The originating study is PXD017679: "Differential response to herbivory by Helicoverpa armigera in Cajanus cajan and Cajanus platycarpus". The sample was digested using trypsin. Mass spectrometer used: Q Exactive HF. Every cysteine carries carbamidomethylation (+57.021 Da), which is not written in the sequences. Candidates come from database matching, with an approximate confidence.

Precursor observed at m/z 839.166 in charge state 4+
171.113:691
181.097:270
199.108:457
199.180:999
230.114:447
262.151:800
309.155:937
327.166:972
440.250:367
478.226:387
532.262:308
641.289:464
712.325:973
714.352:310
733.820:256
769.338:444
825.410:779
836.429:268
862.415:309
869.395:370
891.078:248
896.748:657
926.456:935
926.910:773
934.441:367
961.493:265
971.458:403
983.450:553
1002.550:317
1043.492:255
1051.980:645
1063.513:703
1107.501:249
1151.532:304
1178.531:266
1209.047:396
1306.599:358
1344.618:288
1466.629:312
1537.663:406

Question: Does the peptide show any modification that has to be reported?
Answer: No.

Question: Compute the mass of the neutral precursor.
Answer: 3352.635 Da, where the mass equals 4 times (m/z − 1.00728).

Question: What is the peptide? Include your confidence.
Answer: {"LLPTQLSALDAQHIDSIACGADHTLAYSESR": "99%"}

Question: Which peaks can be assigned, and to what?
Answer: 262.151 y2; 478.226 y4; 641.289 y5; 712.325 y6; 825.410 y7; 926.456 y8; 1063.513 y9; 532.262 y9++; 1306.599 y12; 1466.629 y13; 733.820 y13++; 1537.663 y14; 769.338 y14++; 869.395 y16++; 926.910 y17++; 983.450 y18++; 1051.980 y19++; 1151.532 y21++; 1209.047 y22++; 1344.618 y25++; 896.748 y25+++; 934.441 y26+++; 1107.501 y20-NH3++; 199.180 a2; 171.113 internal-PT-CO; 181.097 internal-PT-H2O; 199.108 internal-PT; 230.114 internal-TQ; 309.155 internal-PTQ-H2O; 327.166 internal-PTQ; 440.250 internal-LPTQ

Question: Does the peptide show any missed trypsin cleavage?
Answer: None.